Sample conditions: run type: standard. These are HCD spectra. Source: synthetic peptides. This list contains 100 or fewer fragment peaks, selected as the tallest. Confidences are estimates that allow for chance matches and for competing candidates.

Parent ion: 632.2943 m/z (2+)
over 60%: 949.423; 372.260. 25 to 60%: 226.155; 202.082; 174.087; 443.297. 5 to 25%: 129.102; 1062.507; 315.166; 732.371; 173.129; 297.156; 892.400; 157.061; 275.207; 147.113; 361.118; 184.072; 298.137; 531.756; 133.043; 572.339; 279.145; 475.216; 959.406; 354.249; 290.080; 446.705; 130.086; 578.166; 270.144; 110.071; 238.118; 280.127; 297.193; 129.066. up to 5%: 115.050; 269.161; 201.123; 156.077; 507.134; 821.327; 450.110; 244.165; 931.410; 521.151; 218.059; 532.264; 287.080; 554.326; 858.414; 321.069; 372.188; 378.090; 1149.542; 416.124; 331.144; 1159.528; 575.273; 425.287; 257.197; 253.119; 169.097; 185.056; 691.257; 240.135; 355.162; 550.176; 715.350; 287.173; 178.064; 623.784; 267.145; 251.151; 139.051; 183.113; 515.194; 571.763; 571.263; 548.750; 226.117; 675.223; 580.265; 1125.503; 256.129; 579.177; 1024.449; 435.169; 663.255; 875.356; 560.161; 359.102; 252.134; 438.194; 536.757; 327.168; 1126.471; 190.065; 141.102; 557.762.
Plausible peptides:
#1 NSLGC[Carbamidomethyl]C[Carbamidomethyl]EAPKK (99%)
PTMs: carbamidomethylation on C5 and carbamidomethylation on C6; Monoisotopic mass: 1262.5747 Da; Error: -0.5 ppm; Share of listed intensity explained: 82%; Residues the ladder does not order: none
Ion assignments: 147.113 [y1 +K] | 275.207 [y2 +K] | 372.260 [y3 +P] | 443.297 [y4 +A] | 572.339 [y5 +E] | 732.371 [y6 +C[Carbamidomethyl]] | 892.400 [y7 +C[Carbamidomethyl]] | 446.705 [y7 2+] | 949.423 [y8 +G] | 475.216 [y8 2+] | 1062.507 [y9 +L] | 531.756 [y9 2+] | 1149.542 [y10 +S] | 575.273 [y10 2+] | 202.082 [b2 +NS] | 315.166 [b3 +L] | 372.188 [b4 +G] | 129.102 [y1-H2O] | 130.086 [y1-NH3] | 257.197 [y2-H2O] | 354.249 [y3-H2O] | 425.287 [y4-H2O] | 554.326 [y5-H2O] | 715.350 [y6-NH3] | 438.194 [y7-NH3 2+] | 931.410 [y8-H2O] | 184.072 [b2-H2O] | 185.056 [b2-NH3] | 297.156 [b3-H2O] | 298.137 [b3-NH3] | 355.162 [b4-NH3] | 515.194 [b5-NH3] | 675.223 [b6-NH3] | 174.087 [a2] | 287.173 [a3] | 623.784 [parent-NH3 2+] | 141.102 [internal AP-CO] | 169.097 [internal AP] | 173.129 [internal SL-CO] | 183.113 [internal SL-H2O] | 190.065 [internal GC[Carbamidomethyl]-CO] | 201.123 [internal SL] | 218.059 [internal GC[Carbamidomethyl]] | 226.155 [internal PK] | 290.080 [internal C[Carbamidomethyl]E] | 297.193 [internal APK] | 321.069 [internal C[Carbamidomethyl]C[Carbamidomethyl]] | 331.144 [internal LGC[Carbamidomethyl]] | 361.118 [internal C[Carbamidomethyl]EA] | 378.090 [internal GC[Carbamidomethyl]C[Carbamidomethyl]] | 450.110 [internal C[Carbamidomethyl]C[Carbamidomethyl]E] | 507.134 [internal GC[Carbamidomethyl]C[Carbamidomethyl]E] | 521.151 [internal C[Carbamidomethyl]C[Carbamidomethyl]EA] | 133.043 [imm C(cam)]